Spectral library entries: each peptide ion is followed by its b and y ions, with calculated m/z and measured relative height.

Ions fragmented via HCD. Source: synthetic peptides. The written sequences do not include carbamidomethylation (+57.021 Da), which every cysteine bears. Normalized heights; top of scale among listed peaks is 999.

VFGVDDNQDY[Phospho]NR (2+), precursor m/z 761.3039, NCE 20
175.119 : 30 y(1)
247.144 : 260 b(2)
289.162 : 110 y(2)
304.166 : 290 b(3)
403.234 : 290 b(4)
518.261 : 200 b(5)
532.192 : 110 y(3)
560.191 : 100 y(8)++
609.725 : 110 y(9)++
633.288 : 120 b(6)
638.236 : 999 y(10)++
647.219 : 160 y(4)
711.770 : 569 y(11)++
747.331 : 50 b(7)
875.389 : 90 b(8)
889.320 : 210 y(6)
1004.347 : 290 y(7)
1119.374 : 899 y(8)
1218.442 : 130 y(9)
1275.464 : 490 y(10)

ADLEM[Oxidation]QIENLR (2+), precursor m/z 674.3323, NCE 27
175.119 : 130 y(1)
429.198 : 40 b(4)
531.289 : 739 y(4)
576.233 : 300 b(5)
644.373 : 859 y(5)
704.292 : 190 b(6)
772.431 : 999 y(6)
817.376 : 210 b(7)

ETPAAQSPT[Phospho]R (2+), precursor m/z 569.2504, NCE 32
175.119 : 100 y(1)
231.098 : 220 b(2)
454.205 : 999 y(8)++
470.225 : 80 b(5)
540.218 : 320 y(4)
668.276 : 70 y(5)
739.313 : 360 y(6)
907.403 : 739 y(8)

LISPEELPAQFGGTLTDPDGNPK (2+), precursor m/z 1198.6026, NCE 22
244.166 : 111 y(2)
415.230 : 83 y(4)
627.310 : 389 y(6)
669.345 : 361 b(6)
742.337 : 111 y(7)
782.429 : 666 b(7)
807.892 : 83 y(16)++
843.384 : 83 y(8)
864.434 : 83 y(17)++
950.519 : 55 b(9)
956.468 : 55 y(9)
1042.003 : 805 y(20)++
1078.578 : 111 b(10)
1085.519 : 555 y(21)++
1114.537 : 55 y(11)
1171.559 : 250 y(12)
1225.646 : 111 b(11)
1282.668 : 28 b(12)
1318.627 : 194 y(13)
1446.686 : 55 y(14)
1517.723 : 28 y(15)
1553.821 : 28 b(15)
1614.776 : 999 y(16)
1727.860 : 83 y(17)
1769.896 : 83 b(17)

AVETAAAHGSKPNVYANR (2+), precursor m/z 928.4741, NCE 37
171.113 : 290 b(2)
175.119 : 200 y(1)
289.162 : 80 y(2)
300.155 : 170 b(3)
360.199 : 100 y(3)
401.203 : 90 b(4)
472.240 : 150 b(5)
523.262 : 150 y(4)
543.277 : 230 b(6)
614.314 : 130 b(7)
621.821 : 400 y(11)++
622.331 : 320 y(5)
657.339 : 70 y(12)++
692.858 : 90 y(13)++
751.373 : 130 b(8)
808.395 : 80 b(9)
833.426 : 999 y(7)
843.421 : 90 y(16)++
895.427 : 100 b(10)
961.521 : 200 y(8)
1048.553 : 310 y(9)
1105.575 : 999 y(10)
1242.634 : 599 y(11)
1313.671 : 400 y(12)
1384.708 : 290 y(13)

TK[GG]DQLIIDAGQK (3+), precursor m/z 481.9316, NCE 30
147.113 : 50 y(1)
275.171 : 30 y(2)
294.143 : 30 b(4)++
316.174 : 60 y(6)++
332.193 : 120 y(3)
344.193 : 40 b(2)
350.685 : 30 b(5)++
372.716 : 10 y(7)++
403.230 : 370 y(4)
407.227 : 20 b(6)++
459.220 : 40 b(3)
518.257 : 559 y(5)
587.278 : 300 b(4)
631.341 : 999 y(6)
700.362 : 709 b(5)
744.425 : 230 y(7)
813.446 : 150 b(6)
857.509 : 10 y(8)